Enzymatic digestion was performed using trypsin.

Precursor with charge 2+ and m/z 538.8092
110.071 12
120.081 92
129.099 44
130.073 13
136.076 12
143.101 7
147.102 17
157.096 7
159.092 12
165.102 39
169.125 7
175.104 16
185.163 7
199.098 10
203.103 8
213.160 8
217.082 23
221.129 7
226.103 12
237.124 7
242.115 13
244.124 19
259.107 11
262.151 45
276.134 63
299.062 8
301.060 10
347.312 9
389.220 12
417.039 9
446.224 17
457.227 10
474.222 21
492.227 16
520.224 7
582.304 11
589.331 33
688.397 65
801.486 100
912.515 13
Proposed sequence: FQIVIVDSR (98%)
Modified residues: none | Formula: C49H81N13O14 | Cleavages seen: 4 of 8 | Neutral mass: 1075.604 Da | Residues the ladder does not order: F1-Q2, I5-D7, S8-R9
Fragment ions:
* 120.08 = F immonium
* 213.16 = internal IV
* 259.11 = b2-NH3
* 262.15 = y2
* 276.13 = b2
* 389.22 = b3
* 589.33 = y5
* 688.40 = y6
* 801.49 = y7
* 912.52 = y8-NH3